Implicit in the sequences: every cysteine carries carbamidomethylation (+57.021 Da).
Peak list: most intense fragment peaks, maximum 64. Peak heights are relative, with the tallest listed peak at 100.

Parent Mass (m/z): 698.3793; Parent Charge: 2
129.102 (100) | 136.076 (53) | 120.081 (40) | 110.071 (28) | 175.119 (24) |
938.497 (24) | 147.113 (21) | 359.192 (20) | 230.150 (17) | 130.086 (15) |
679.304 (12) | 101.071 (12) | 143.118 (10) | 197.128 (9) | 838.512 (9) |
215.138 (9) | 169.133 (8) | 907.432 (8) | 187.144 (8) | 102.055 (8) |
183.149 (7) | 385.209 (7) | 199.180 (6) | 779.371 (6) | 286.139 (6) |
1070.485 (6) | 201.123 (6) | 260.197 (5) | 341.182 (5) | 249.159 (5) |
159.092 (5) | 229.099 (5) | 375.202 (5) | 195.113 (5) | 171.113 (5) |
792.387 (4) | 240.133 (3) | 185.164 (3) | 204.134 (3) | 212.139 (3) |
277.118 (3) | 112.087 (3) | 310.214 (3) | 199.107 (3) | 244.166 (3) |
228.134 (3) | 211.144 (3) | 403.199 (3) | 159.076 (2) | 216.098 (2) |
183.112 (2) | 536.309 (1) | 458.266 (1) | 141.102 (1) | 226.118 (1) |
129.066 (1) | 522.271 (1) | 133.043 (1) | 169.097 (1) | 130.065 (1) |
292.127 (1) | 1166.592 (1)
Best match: TKEVPTGFFEIK (confidence 99%)
Mods: none
Chemical formula: C66H102N14O19
Bond coverage: 6 of 11
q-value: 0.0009
Neutral mass: 1394.744 Da
Peak labels:
102.06  E immonium
120.08  F immonium
129.10  y1-H2O
130.09  y1-NH3
147.11  y1
212.14  b2-H2O
230.15  b2
260.20  y2
341.18  b3-H2O
359.19  b3
403.20  int PTGF
536.31  y4
679.30  int PTGFFE
938.50  y8

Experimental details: Sample from Arabidopsis thaliana. Sample conditions: strain: Col-0; material: roots; treatment: naphthyl acetic acid; dose: 5 µM; time: 3 days after treatment (17 days growth); medium: 0.3x Murashige and Skoog, 1% sucrose, liquid; extract: anti-GFP co-immunoprecipitation of crosslinked microsomes. Proteins were subjected to digestion with trypsin. The instrument was Q Exactive.